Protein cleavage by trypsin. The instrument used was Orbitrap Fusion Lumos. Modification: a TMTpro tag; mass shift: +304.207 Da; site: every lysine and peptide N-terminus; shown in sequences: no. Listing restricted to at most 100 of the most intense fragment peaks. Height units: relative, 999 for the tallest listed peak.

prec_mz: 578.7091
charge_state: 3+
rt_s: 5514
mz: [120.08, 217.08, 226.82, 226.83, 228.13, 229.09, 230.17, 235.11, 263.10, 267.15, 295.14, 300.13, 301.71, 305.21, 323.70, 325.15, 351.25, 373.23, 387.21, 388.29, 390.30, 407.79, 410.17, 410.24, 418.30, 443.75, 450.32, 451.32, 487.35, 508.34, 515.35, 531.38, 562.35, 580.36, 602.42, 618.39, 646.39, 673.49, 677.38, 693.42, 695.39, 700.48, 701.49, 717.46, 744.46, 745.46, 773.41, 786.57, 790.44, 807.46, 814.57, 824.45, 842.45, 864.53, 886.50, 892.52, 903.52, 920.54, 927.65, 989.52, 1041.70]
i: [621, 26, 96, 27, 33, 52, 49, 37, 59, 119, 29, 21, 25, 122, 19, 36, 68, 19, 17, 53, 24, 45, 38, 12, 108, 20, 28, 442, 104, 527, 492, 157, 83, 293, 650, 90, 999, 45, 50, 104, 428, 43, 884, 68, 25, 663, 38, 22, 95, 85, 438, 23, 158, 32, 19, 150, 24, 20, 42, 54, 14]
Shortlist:
- LLAVLLNNAGK, probability 99%
Modified residues: only the fixed ones
Molecular formula: C67[13C]14H142N16[15N]4O20
Monoisotopic mass: 1733.1060 Da
Precursor error: -0.3 ppm
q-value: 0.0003
Precursor neutral mass: 1733.105 Da
Residues the ladder does not order: N8-A9
What each peak is: b4 = 701.49; b3 = 602.42; y2 = 508.34; y1 = 451.32; b5 = 814.57; b2 = 531.38; tag ion = 305.21; b1 = 418.30; y4 = 693.42; y5-NH3 = 790.44; y5 = 807.46; y3-NH3 = 562.35; internal NN = 229.09; a4 = 673.49; b6 = 927.65; internal LN = 228.13; y6-NH3 = 903.52; a1 = 390.30; a5 = 786.57; internal NNA = 300.13; y6 = 920.54; b7 = 1041.70